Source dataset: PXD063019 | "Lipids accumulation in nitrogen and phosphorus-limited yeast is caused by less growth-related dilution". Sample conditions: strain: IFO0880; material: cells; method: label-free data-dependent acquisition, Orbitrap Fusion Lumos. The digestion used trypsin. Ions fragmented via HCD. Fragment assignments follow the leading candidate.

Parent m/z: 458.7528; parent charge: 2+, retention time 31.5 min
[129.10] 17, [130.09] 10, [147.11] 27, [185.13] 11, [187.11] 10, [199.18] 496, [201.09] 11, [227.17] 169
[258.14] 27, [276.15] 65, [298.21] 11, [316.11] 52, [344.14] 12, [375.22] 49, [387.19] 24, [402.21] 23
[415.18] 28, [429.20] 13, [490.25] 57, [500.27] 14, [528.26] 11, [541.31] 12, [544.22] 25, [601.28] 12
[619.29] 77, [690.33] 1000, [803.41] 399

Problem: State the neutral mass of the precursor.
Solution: Using (m/z − 1.00728) × 2, the mass is 915.491 Da.

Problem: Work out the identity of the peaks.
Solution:
129.10 y1-H2O
130.09 y1-NH3
147.11 y1
185.13 internal-LA
199.18 a2
201.09 internal-AE
227.17 b2
258.14 y2-H2O
276.15 y2
298.21 b3
316.11 internal-AED
344.14 internal-EDV
375.22 y3
402.21 y7 2+
415.18 internal-AEDV
429.20 internal-LAED
490.25 y4
601.28 y5-H2O
619.29 y5
690.33 y6
803.41 y7

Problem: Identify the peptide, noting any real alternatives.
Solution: ILAEDVEK
Est. probability: 0.99

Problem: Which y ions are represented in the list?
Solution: y1, y2, y3, y4, y5, y6 and y7.